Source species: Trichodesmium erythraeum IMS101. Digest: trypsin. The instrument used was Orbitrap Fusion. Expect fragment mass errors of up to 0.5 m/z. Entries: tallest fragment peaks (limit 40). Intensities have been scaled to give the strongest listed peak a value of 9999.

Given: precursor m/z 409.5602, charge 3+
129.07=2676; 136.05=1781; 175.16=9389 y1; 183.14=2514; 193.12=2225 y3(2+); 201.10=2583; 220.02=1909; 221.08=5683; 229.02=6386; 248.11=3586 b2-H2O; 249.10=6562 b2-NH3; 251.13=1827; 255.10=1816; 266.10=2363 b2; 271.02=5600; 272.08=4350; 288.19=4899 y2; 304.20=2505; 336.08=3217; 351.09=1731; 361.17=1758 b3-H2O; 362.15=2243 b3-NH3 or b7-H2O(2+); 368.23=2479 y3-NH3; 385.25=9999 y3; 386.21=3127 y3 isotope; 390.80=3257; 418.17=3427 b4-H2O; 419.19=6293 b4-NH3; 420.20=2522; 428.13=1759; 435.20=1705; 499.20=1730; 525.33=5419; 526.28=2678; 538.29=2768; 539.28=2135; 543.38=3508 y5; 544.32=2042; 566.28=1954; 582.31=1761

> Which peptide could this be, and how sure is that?
QHLGFTGTPIR 99%

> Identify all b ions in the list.
b2.

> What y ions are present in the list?
y1, y2, y3 and y5.